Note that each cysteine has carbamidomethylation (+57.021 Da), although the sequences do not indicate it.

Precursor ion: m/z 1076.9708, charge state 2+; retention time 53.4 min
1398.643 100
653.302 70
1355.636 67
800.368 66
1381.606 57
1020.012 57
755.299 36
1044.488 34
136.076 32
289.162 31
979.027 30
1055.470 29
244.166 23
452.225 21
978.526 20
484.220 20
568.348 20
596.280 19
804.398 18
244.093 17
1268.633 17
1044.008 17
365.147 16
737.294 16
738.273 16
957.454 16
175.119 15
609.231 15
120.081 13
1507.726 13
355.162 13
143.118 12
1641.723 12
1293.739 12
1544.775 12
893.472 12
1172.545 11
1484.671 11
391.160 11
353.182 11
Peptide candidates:
* SGYGFNEPEQSR(+0.98)FGGSYGGR, 98%
Modifications: citrullination on R12; Formula: C93H129N27O33; Protein match: DBIRD complex subunit ZNF326 (ZNF326, Q5BKZ1); Protein positions: 91-110; Observed mass: 2151.927 Da
Fragment assignments: 1398.643 is y13, 653.302 is y7, 800.368 is y8, 1381.606 is y13-NH3, 755.299 is b7, 1044.488 is y10, 136.076 is immonium Y, 289.162 is y3, 452.225 is y4, 596.280 is y6, 244.093 is int. NE, 365.147 is b4, 737.294 is b7-H2O, 738.273 is b7-NH3, 957.454 is y9, 175.119 is y1, 609.231 is b6-NH3, 120.081 is immonium F, 355.162 is int. PEQ, 1641.723 is y15, 1172.545 is y11, 391.160 is int. FNE

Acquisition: The sample was sourced from Homo sapiens. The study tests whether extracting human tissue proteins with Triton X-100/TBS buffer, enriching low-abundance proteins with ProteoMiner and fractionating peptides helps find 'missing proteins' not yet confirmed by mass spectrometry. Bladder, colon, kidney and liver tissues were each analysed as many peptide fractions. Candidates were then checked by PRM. Experimental condition: material: kidney tissue; method: LC-MS/MS, Q Exactive HF. The proteins underwent trypsin digestion. Fragmentation by HCD.